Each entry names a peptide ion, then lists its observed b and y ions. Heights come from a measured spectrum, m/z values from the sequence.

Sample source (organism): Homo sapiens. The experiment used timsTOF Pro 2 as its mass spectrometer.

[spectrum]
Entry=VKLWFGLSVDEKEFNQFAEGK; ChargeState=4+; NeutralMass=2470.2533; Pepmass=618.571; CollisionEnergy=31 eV
m/z,norm. int.,annotation
1069.495,3621,y9
940.452,8447,y8
931.540,3965,b8
899.436,10000,y16++
793.384,4482,y7
770.868,4482,y13++
731.424,7759,b6
721.333,2241,y12++
674.402,6377,b5
663.820,1724,y11++
599.299,1724,y10++
551.282,7070,y5
404.214,8794,y4

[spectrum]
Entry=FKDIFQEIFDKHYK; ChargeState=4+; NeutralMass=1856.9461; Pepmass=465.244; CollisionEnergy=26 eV
m/z,norm. int.,annotation
651.350,6831,b5
604.309,7559,y9++
575.330,2439,y4
504.282,10000,b4
447.235,5122,y3
391.198,4878,b3
276.171,7319,b2

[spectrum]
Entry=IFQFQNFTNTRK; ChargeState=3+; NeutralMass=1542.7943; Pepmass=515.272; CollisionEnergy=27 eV
m/z,norm. int.,annotation
1155.591,5737,y9
1008.522,1765,y8
880.464,3088,y7
766.421,8384,y6
715.862,7061,y11++
642.328,10000,y10++
619.352,6616,y5
578.299,5146,y9++
518.305,7354,y4
504.765,4558,y8++
389.218,2942,b3
303.214,6616,y2
261.160,4707,b2

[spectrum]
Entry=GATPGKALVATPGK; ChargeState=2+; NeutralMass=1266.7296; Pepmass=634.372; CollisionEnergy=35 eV
m/z,norm. int.,annotation
1038.631,2291,y11
967.557,4167,b11
941.578,2708,y10
866.509,9375,b10
795.472,4583,b9
696.404,5210,b8
685.424,4792,y7
572.340,10000,y6
473.272,2500,y5
301.187,2708,y3

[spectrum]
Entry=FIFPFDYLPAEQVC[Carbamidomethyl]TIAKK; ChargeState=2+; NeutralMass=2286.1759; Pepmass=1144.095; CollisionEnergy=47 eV
m/z,norm. int.,annotation
1567.783,4517,b13
1357.751,3708,y12
1244.667,5483,y11
1147.614,7417,y10
1043.524,3708,b8
930.440,1936,b7
408.228,10000,b3

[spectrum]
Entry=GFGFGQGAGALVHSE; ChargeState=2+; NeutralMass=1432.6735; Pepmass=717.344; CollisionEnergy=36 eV
m/z,norm. int.,annotation
1229.591,5864,y13
1172.569,5000,y12
1062.537,1724,b12
1025.501,9312,y11
968.480,3447,y10
840.421,10000,y9
783.400,1897,y8
712.362,8623,y7
655.341,4656,y6
594.267,7241,b6
584.304,6377,y5
471.220,8105,y4
466.208,1724,b5
409.187,3447,b4
372.151,7588,y3
262.119,5171,b3

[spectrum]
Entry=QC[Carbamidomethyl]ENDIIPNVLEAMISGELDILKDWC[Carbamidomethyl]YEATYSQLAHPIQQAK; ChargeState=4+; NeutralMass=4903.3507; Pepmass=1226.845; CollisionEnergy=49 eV
m/z,norm. int.,annotation
1675.275,1389,b28++
1219.084,9585,y20++
821.463,3750,y7
760.293,1666,b6
684.404,1528,y6
647.209,10000,b5

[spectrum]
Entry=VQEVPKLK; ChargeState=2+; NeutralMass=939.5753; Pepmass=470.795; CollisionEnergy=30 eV
m/z,norm. int.,annotation
841.514,1476,y7
713.456,2590,y6
584.413,1509,y5
485.345,10000,y4
388.292,688,y3
357.177,1509,b3
260.197,2197,y2
228.134,721,b2

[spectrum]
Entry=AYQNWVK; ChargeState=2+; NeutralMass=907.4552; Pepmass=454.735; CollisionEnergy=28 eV
m/z,norm. int.,annotation
837.425,3381,y6
674.362,9858,y5
546.303,10000,y4
477.209,7466,b4
432.261,5352,y3
246.181,7607,y2
235.108,1971,b2

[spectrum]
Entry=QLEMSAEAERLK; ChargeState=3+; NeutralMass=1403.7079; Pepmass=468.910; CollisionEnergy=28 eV
m/z,norm. int.,annotation
903.489,2754,y8
816.457,1461,y7
745.420,3035,y6
629.808,2247,b11++
616.378,5337,y5
573.266,1630,b10++
545.341,4775,y4
517.769,2979,y9++
502.233,3315,b4
452.248,10000,y8++
416.298,1293,y3
408.732,3203,y7++
373.214,2979,y6++
260.197,2303,y2

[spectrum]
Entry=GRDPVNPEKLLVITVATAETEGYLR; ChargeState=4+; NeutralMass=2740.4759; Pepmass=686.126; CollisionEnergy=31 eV
m/z,norm. int.,annotation
1110.543,6406,y10
1039.505,7344,y9
938.458,1719,y8
938.039,8594,b18++
867.421,7656,y7
865.416,4531,b8
851.996,6406,b16++
816.478,4688,b15++
766.943,1719,b14++
738.378,8281,y6
659.878,1875,b12++
639.321,10000,b6
637.330,1719,y5
610.343,1719,b11++
553.801,7656,b10++
525.278,4062,b5
508.288,9375,y4
497.259,6719,b9++
451.266,5938,y3
288.203,5312,y2

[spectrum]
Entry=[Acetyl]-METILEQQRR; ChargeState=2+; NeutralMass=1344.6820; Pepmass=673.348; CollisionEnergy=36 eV
m/z,norm. int.,annotation
1172.638,521,y9
1171.578,3801,b9
942.548,2031,y7
829.464,2135,y6
716.380,573,y5
630.317,2605,b5
587.337,5054,y4
517.233,3176,b4
459.279,677,y3
404.149,10000,b3
331.220,1198,y2
303.101,3699,b2

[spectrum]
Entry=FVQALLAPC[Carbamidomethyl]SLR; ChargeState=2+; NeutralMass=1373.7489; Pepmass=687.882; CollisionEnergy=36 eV
m/z,norm. int.,annotation
1128.619,2898,y10
1000.561,3479,y9
1000.528,1449,b9
929.524,4709,y8
816.440,9712,y7
743.445,3623,b7
703.356,10000,y6
632.318,5796,y5
559.324,1666,b5
535.266,942,y4
446.240,3914,b4
375.203,6230,b3
247.144,5073,b2

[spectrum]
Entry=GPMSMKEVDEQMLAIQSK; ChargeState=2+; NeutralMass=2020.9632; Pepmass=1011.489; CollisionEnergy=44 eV
m/z,norm. int.,annotation
1547.690,1538,b14
1518.783,3384,y13
1476.653,1538,b13
1390.688,7075,y12
1363.569,6001,b12
1261.646,8154,y11
1162.577,7075,y10
1104.470,3076,b10
1047.550,1692,y9
975.427,5078,b9
860.400,3230,b8
761.332,3691,b7
659.409,4614,y6
632.289,3538,b6
546.325,9692,y5
504.194,3999,b5
475.287,4922,y4
362.203,10000,y3
234.145,5537,y2